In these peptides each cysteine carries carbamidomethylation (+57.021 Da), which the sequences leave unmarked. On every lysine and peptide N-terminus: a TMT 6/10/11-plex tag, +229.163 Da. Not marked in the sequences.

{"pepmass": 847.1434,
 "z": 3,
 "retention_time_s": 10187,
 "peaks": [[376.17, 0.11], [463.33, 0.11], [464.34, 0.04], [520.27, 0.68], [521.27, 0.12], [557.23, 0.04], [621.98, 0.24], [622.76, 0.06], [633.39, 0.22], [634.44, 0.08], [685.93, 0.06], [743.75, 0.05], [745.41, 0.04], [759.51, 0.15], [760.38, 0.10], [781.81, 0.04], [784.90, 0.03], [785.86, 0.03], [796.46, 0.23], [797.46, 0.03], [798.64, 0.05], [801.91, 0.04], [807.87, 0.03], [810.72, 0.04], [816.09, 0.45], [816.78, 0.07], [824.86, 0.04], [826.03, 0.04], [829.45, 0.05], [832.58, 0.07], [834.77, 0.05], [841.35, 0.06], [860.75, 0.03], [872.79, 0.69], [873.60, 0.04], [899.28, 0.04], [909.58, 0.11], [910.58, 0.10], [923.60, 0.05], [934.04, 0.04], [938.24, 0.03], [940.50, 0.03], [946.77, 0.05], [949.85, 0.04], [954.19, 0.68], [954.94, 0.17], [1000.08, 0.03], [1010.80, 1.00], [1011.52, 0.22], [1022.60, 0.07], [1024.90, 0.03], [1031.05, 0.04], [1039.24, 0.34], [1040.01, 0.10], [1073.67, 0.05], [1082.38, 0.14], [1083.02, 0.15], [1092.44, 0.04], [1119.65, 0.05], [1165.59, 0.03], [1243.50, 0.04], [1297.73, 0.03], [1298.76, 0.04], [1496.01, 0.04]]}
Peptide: RPELTETADQFILYLGSK
Posterior probability: 0.99
Next best: none close
PTMs: only the fixed ones | Molecular formula: C110[13C]8H189N25[15N]2O34 | Intensity explained: 70% | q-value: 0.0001 | From protein: Laminin subunit alpha-4 (LAMA4, Q16363) | Residues: 871-888 | Observed mass: 2538.408 Da
Assignments: 376.17 = y1, 463.33 = y2, 520.27 = y3, 633.39 = y4, 796.46 = y5, 909.58 = y6, 1022.60 = y7, 1297.73 = y9, 621.98 = b9^2+, 685.93 = b10^2+, 759.51 = b11^2+, 816.09 = b12^2+, 872.79 = b13^2+, 954.19 = b14^2+, 1010.80 = b15^2+, 1039.24 = b16^2+, 1083.02 = b17^2+, 464.34 = y2 isotope, 521.27 = y3 isotope, 634.44 = y4 isotope, 797.46 = y5 isotope

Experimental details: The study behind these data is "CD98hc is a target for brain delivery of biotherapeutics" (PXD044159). The sample was sourced from Homo sapiens. Digestion: trypsin. MS2 spectra: CID, acquired on Orbitrap Fusion. Fragment m/z values are accurate only to about 0.5.